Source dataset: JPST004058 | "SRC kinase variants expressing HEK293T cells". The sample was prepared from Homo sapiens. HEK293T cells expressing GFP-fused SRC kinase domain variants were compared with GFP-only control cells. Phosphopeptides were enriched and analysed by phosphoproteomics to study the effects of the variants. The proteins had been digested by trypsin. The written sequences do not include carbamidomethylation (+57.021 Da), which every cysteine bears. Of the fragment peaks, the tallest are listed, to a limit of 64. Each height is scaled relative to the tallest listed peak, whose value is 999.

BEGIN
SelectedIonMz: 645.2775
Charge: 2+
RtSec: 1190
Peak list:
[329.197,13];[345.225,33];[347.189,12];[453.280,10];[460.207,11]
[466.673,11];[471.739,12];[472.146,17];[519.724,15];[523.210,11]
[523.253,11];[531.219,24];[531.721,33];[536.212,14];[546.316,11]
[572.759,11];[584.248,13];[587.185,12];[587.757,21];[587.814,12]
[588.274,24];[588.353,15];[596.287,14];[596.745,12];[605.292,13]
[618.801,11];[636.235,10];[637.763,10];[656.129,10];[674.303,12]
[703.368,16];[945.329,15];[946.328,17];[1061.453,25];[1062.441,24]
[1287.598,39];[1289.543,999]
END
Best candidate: DLY[Phospho]DDKDGLR
P(correct): 0.90
Could also be: none
Modified residues: phosphorylation on Y3; Elemental formula: C51H81N14O23P; Backbone bonds with an ion: 6 of 9; Protein: Splicing factor 3A subunit 3 (SF3A3, Q12874); Position in protein: 59-68; Taxon: Homo sapiens; Neutral mass: 1288.540 Da; Order not fixed by the main ion series: K6-D7, G8-R10
Peaks accounted for: {"y3": 345.225, "b3": 472.146, "y8++": 531.219, "b4": 587.185, "y9++": 587.757, "y5": 588.353, "precursor-H3PO4++": 596.287, "y6": 703.368, "b7": 945.329, "b7 13C": 946.328, "precursor": 1289.543}